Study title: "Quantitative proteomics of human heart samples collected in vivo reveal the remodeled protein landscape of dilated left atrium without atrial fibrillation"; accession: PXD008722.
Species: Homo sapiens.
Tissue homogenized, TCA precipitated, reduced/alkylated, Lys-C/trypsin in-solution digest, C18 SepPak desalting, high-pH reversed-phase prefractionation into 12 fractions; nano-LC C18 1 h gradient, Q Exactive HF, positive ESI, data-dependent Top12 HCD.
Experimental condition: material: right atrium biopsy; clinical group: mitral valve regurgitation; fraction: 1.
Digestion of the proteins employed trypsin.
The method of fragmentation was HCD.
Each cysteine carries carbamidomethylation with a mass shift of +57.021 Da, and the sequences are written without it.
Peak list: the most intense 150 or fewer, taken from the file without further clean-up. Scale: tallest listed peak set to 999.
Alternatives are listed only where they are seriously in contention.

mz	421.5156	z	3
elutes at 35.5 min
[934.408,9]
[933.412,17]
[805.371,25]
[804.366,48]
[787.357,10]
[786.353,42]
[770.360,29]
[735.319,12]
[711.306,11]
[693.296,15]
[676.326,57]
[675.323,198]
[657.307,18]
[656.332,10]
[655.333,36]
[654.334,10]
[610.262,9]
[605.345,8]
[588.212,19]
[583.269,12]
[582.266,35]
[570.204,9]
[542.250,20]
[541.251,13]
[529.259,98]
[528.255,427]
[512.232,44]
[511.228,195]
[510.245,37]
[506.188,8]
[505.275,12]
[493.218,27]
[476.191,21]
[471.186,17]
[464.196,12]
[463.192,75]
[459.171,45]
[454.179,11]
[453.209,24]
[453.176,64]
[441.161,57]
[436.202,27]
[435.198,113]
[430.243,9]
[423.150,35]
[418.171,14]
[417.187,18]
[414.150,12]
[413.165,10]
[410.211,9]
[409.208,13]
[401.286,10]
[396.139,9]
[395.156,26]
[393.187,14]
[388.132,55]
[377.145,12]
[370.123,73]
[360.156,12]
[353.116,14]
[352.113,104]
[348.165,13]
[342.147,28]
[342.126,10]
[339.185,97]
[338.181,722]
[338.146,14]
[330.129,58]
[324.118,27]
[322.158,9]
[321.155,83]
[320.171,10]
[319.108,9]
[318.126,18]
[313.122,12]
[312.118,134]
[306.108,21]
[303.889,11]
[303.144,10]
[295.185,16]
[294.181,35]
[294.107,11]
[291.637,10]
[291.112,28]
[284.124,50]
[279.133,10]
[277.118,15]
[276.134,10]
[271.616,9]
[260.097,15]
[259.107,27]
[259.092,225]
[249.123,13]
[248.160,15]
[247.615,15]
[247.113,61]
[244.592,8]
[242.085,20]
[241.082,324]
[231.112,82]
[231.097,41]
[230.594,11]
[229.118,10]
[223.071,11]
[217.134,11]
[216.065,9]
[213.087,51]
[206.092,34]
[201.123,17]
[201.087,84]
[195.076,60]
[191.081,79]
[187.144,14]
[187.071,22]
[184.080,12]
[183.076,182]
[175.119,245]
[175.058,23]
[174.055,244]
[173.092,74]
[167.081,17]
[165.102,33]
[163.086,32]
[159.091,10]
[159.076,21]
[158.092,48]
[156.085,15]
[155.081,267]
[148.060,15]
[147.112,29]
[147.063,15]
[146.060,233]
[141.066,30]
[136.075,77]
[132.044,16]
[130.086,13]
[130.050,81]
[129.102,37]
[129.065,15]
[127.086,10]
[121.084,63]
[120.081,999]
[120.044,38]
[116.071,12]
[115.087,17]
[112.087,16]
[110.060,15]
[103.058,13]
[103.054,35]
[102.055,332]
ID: EAEEEFW(+3.99)YR (90%)
Calculated mass: 1261.5251 Da | Error: -0.1 ppm | Intensity explained: 64% | Bonds covered: 7 of 8 | Protein: NADH dehydrogenase [ubiquinone] 1 beta subcomplex subunit 9 (NDUFB9, Q9Y6M9) | Protein positions: 66-74 | Taxon: Homo sapiens | Measured neutral mass: 1261.525 Da | Order taken from the database: E1-A2
Fragment assignments: 175.119 = y1; 338.181 = y2; 528.255 = y3; 675.323 = y4; 804.366 = y5; 933.412 = y6; 201.087 = b2; 330.129 = b3; 459.171 = b4; 588.212 = b5; 158.092 = y1-NH3; 320.171 = y2-H2O; 321.155 = y2-NH3; 510.245 = y3-H2O; 511.228 = y3-NH3; 786.353 = y5-H2O; 183.076 = b2-H2O; 312.118 = b3-H2O; 441.161 = b4-H2O; 570.204 = b5-H2O; 102.055 = a1; 173.092 = a2; 231.097 = EE-CO internal; 241.082 = EE-H2O internal; 249.123 = EF-CO internal; 259.092 = EE internal; 259.107 = EF-H2O internal; 277.118 = EF internal; 338.146 = FW(+3.99) internal; 370.123 = EEE-H2O internal; 388.132 = EEE internal; 112.087 = imm(R-NH3); 120.081 = imm(F); 136.075 = imm(Y); 159.091 = imm(W); 103.058 = a1 iso1; 121.084 = imm(F) iso1; 184.080 = b2-H2O iso1; 242.085 = EE-H2O internal iso1; 260.097 = EE internal iso1; 313.122 = b3-H2O iso1; 322.158 = y2-NH3 iso1; 339.185 = y2 iso1; 512.232 = y3-NH3 iso1; 529.259 = y3 iso1; 676.326 = y4 iso1; 787.357 = y5-H2O iso1; 805.371 = y5 iso1; 934.408 = y6 iso1